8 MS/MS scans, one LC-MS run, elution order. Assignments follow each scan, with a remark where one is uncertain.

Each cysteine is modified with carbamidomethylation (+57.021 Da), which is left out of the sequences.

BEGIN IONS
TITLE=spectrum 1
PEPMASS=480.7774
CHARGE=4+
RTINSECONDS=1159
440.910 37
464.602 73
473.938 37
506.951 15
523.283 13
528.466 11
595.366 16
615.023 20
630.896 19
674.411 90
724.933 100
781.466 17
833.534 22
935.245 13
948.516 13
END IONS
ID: SVGDLTSADLKGKKVFVR - 0.90
Formula: C85H146N24O26 | Bonds covered: 6 of 17 | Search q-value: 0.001 | Protein match: Phosphoglycerate kinase 1, chloroplastic (PGK1, Q9LD57) | Precursor neutral mass: 1919.080 Da
Peak identities: 724.933 y(13)(2+), 674.411 y(12)(2+), 833.534 y(7), 630.896 y(11)(2+), 781.466 y(14)(2+), 595.366 y(10)(2+)

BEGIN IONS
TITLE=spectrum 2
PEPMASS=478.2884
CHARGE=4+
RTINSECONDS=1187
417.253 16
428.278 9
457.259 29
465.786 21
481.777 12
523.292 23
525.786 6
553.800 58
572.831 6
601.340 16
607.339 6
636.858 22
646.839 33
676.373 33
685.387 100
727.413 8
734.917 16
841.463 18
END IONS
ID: ISLKVPAGVDSGSRLRVR - 0.90
Formula: C82H148N28O24 | Bonds covered: 7 of 17 | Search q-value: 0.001 | Precursor neutral mass: 1909.124 Da
Peak identities: 685.387 y(13)(2+), 676.373 y(13)-18(2+), 457.259 y(13)(3+), 523.292 y(9)(2+), 636.858 y(12)(2+), 465.786 y(8)(2+), 734.917 y(14)(2+), 601.340 y(11)(2+), 572.831 y(10)(2+), 525.786 b(11)-17(2+)

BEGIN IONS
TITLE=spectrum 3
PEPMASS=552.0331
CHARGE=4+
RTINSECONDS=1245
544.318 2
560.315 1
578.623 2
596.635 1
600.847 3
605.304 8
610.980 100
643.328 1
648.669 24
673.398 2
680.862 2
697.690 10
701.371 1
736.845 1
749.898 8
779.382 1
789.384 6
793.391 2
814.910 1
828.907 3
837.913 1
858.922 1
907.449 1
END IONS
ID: GGFIPRGCCSGVQRLNSLAR - 0.90
Formula: C91H153N33O27S2 | Bonds covered: 9 of 19 | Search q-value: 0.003 | Protein match: Non-specific lipid-transfer protein 5 (LTP5, Q9XFS7) | Precursor neutral mass: 2204.103 Da
Peak identities: 610.980 y(16)(3+), 648.669 y(17)(3+), 697.690 y(18)(3+), 789.384 y(14)(2+), 600.847 y(11)(2+), 680.862 y(12)(2+), 578.623 y(15)(3+), 673.398 y(6), 858.922 y(15)-17(2+), 907.449 y(16)-17(2+), 560.315 y(5)

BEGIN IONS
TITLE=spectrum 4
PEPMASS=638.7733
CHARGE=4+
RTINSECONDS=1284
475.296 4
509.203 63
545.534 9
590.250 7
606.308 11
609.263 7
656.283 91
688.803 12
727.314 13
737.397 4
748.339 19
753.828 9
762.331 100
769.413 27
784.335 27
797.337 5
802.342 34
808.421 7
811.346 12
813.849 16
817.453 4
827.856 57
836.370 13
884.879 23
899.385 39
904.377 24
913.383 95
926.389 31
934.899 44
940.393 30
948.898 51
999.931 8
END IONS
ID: FGDENERSRAMTEMNGAFCSSR - 0.90
Formula: C101H158N34O38S3 | Bonds covered: 6 of 21 | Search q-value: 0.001 | Precursor neutral mass: 2551.064 Da
Peak identities: 762.331 b(13)(2+), 913.383 b(16)(2+), 656.283 y(5), 827.856 b(14)(2+), 948.898 b(17)(2+), 802.342 y(21)(3+), 940.393 b(17)-17(2+), 784.335 y(7), 904.377 b(16)-18(2+), 884.879 b(15)(2+), 727.314 y(6), 688.803 b(12)-18(2+), 753.828 b(13)-17(2+), 609.263 b(16)(3+), 590.250 b(15)(3+)

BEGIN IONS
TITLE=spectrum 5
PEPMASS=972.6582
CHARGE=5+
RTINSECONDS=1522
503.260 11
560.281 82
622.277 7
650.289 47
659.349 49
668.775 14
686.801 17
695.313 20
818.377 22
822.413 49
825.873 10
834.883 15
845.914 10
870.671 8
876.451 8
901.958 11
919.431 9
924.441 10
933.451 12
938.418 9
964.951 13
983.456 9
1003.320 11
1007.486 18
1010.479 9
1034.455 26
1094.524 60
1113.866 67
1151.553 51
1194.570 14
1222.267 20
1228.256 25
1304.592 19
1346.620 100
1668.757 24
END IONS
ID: unidentified
Precursor neutral mass: 4858.255 Da

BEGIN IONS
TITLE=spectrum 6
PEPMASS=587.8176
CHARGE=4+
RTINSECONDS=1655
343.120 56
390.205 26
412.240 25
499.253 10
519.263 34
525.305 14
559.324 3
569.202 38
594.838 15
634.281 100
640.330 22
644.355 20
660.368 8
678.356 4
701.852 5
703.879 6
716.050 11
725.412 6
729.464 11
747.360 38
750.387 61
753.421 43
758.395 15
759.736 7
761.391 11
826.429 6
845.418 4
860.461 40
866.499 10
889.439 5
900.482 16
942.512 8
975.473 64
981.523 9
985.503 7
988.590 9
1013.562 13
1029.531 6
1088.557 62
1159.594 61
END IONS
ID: AIMRLLEDSMAEKMLAREIK - 0.90
Formula: C100H178N28O30S3 | Bonds covered: 9 of 19 | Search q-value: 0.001 | Precursor neutral mass: 2347.241 Da
Peak identities: 594.838 y(10)(2+), 729.464 y(6), 761.391 y(13)(2+), 988.590 y(8), 660.368 y(11)(2+), 942.512 b(8), 759.736 y(19)(3+), 1029.531 b(9), 703.879 y(12)(2+), 678.356 y(17)(3+), 559.324 y(9)(2+)

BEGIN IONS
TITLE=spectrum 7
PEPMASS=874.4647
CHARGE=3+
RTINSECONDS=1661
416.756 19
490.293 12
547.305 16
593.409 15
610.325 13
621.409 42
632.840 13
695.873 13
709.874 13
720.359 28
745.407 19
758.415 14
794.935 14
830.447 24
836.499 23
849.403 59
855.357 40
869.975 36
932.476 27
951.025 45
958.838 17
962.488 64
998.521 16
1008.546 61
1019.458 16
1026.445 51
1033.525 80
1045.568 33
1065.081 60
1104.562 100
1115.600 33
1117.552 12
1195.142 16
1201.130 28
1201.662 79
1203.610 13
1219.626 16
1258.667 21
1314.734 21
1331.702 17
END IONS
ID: VVKEVTGAKYDDLVAAIETARSAASG - 0.90
Formula: C113H189N31O40 | Bonds covered: 7 of 25 | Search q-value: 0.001 | Protein match: Thioredoxin F1, chloroplastic (At3g02730, Q9XFH8) | Precursor neutral mass: 2620.372 Da
Peak identities: 1104.562 y(12), 1033.525 y(11), 962.488 y(10), 849.403 y(9), 1115.600 b(21)(2+), 720.359 y(8), 830.447 b(16)(2+), 794.935 b(15)(2+), 1203.610 y(13), 709.874 b(13)(2+)

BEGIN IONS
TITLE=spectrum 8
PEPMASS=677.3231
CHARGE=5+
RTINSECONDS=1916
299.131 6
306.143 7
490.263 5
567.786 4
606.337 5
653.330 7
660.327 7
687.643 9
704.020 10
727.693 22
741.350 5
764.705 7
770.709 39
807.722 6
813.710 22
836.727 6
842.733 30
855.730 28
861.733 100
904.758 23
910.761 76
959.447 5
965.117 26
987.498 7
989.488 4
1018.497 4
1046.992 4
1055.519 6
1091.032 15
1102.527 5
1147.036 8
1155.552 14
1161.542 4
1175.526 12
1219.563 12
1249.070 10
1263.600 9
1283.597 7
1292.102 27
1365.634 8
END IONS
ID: ALAAYYFGSEEAMIRLDMSEFMERHTVSK - 0.90
Formula: C149H228N38O46S3 | Bonds covered: 13 of 28 | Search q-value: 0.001 | Precursor neutral mass: 3381.579 Da
Peak identities: 861.733 y(22)(3+), 910.761 y(23)(3+), 770.709 y(19)(3+), 842.733 y(21)(3+), 1292.102 y(22)(2+), 965.117 y(24)(3+), 813.710 y(20)(3+), 727.693 y(18)(3+), 1091.032 y(18)(2+), 1155.552 y(19)(2+), 704.020 y(17)(3+), 1263.600 y(10), 1365.634 y(23)(2+), 1147.036 y(19)-17(2+), 987.498 y(8), 653.330 b(6), 660.327 y(16)(3+), 1283.597 y(22)-17(2+), 306.143 internal-AAY, 1055.519 y(17)(2+), 490.263 b(5), 741.350 y(12)(2+), 567.786 y(9)(2+), 1046.992 y(17)-17(2+)

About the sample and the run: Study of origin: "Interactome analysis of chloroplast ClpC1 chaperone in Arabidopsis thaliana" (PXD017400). Taxon: Arabidopsis thaliana. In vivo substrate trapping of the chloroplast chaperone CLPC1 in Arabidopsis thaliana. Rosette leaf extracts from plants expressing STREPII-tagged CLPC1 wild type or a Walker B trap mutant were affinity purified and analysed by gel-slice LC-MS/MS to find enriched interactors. Sample details: material: rosette leaf, StrepTactin affinity eluate. Protease: trypsin. Data acquired on Q Exactive.